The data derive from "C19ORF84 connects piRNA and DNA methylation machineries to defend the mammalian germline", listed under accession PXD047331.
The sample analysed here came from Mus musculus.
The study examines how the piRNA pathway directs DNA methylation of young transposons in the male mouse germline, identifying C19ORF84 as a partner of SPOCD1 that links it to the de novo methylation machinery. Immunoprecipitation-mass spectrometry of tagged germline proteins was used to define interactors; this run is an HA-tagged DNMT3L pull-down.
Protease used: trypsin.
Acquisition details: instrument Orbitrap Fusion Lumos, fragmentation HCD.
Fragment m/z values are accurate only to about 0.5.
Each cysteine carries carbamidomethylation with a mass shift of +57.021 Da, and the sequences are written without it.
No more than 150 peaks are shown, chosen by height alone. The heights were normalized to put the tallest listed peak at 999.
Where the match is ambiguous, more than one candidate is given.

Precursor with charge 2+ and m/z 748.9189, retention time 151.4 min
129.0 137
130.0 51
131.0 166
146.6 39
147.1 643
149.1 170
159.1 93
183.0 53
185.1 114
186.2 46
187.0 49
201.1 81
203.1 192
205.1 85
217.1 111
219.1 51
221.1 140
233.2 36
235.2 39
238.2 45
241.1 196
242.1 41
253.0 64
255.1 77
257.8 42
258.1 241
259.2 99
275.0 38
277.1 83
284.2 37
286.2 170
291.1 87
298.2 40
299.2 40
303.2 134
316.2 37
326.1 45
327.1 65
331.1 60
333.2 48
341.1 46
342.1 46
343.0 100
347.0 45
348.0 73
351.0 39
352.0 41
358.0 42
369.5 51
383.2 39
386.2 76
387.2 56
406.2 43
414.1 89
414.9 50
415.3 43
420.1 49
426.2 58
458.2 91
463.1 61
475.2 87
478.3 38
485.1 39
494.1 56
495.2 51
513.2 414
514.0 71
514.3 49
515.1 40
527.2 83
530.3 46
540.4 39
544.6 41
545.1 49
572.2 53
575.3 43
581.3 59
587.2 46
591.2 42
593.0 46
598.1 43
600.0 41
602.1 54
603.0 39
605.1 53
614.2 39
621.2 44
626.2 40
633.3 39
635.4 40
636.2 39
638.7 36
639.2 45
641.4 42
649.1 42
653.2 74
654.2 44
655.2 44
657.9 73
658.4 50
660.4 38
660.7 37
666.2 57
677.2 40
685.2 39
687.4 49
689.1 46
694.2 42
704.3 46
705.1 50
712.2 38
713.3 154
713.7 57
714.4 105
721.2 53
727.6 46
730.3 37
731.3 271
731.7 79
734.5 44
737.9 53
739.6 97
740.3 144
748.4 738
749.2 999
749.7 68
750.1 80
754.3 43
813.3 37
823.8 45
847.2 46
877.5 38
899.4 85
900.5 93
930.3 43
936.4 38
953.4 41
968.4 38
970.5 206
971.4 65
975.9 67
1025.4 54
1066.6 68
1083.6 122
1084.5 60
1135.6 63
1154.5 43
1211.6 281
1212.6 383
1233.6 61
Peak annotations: 258.1 [a2], 286.2 [b2], 303.2 [y2], 343.0 [b3], 386.2 [a4], 414.1 [b4], 513.2 [y4], 527.2 [b5], 626.2 [y5], 685.2 [b7], 713.3 [y6], 899.4 [y8], 970.5 [y9], 971.4 [y9 13C], 1083.6 [y10], 1084.5 [y10 13C], 1211.6 [y12]
Likeliest peptide: WVGALASVSIPIHF
Est. probability: 99%
Calculated monoisotopic mass: 1495.8187 Da | Mass error: +3.0 ppm | Organism: Mus musculus | Cleavage: one end was not made by the enzyme | Stretches of unproven order: W1-V2, P11-I12, H13-F14